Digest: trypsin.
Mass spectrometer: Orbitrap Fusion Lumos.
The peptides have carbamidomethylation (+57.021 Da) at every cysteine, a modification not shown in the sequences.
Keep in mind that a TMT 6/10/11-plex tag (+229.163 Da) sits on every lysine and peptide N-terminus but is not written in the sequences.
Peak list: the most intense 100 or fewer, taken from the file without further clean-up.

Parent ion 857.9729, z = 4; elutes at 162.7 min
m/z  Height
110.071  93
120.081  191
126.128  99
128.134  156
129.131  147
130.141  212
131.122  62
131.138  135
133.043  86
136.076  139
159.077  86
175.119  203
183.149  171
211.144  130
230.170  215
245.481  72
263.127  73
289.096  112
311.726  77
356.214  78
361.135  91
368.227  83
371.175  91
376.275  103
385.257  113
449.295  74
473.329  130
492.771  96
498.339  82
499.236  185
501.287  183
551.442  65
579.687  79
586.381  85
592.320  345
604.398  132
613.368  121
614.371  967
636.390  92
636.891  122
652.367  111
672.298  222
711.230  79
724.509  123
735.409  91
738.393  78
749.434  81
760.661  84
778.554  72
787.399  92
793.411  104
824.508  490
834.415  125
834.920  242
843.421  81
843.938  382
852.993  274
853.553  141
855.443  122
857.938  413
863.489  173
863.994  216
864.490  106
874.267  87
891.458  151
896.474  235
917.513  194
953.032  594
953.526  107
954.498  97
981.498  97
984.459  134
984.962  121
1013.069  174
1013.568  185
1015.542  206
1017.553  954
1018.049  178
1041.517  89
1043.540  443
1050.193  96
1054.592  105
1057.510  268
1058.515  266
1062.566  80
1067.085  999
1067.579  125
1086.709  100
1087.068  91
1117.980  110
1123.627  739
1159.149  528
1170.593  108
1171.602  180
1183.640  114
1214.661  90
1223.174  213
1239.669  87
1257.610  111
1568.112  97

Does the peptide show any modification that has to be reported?
No, nothing to report.

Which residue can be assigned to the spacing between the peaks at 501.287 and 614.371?
The gap equals 113.084 and corresponds to leucine or isoleucine (L/I), which has a residue mass of 113.084.

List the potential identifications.
  DVGLPLCQALVEAENGNPDRVVELLLPIR (confident, 99%)

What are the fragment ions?
126.128 = reporter; 128.134 = reporter; 129.131 = reporter; 130.141 = reporter; 131.138 = reporter; 133.043 = immonium C(cam); 175.119 = y1+; 183.149 = int LP-CO; 211.144 = int LP; 230.170 = intact tag; 289.096 = int CQ; 368.227 = y3-NH3+; 371.175 = int PLC; 385.257 = y3+; 498.339 = y4+; 499.236 = int PLCQ; 501.287 = b3+; 586.381 = a4+; 604.398 = y10++; 614.371 = b4+; 724.509 = y6+; 824.508 = b6+; 852.993 = y15++; 853.553 = y7+; 917.513 = y16++; 953.032 = y17++; 953.526 = y17++ 13C; 1017.553 = y18++; 1018.049 = y18++ 13C; 1067.085 = y19++; 1067.579 = y19++ 13C; 1123.627 = y20++; 1159.149 = y21++; 1183.640 = b9+; 1214.661 = y22-NH3++; 1223.174 = y22++